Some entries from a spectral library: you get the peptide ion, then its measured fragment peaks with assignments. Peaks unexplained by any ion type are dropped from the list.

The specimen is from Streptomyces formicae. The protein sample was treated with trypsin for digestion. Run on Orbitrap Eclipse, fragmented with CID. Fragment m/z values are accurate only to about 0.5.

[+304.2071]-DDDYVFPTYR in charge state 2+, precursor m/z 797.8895
BEGIN PEAKS
321.15;7 y2-NH3+
420.32;18 b1+
519.19;12 y4-NH3+
535.27;26 b2+
536.32;25 y4+
622.21;7 a3+
650.26;89 b3+
651.26;7 b3+ isotope
666.39;9 y5-NH3+
683.40;32 y5+
782.33;7 y6+
788.89;42 precursor-H2O++
813.29;15 b4+
912.28;29 b5+
945.49;100 y7+
946.38;29 y7+ isotope
1059.44;48 b6+
1060.47;79 y8+
1175.50;34 y9+
1176.65;8 y9+ isotope
1239.50;8 b8-H2O+
1420.62;12 b9+
END PEAKS
Confidence in the match: high

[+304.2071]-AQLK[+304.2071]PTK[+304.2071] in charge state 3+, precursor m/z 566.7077
BEGIN PEAKS
376.20;8 b1+
451.29;9 y1+
452.16;3 y1+ isotope
476.26;3 a2+
504.23;10 b2+
525.36;100 b4++
541.37;14 y4++
552.41;7 y2+
597.90;7 y5++
617.30;7 b3+
624.43;5 b6++
649.47;56 y3+
650.40;14 y3+ isotope
661.94;9 y6++
END PEAKS
Confidence in the match: high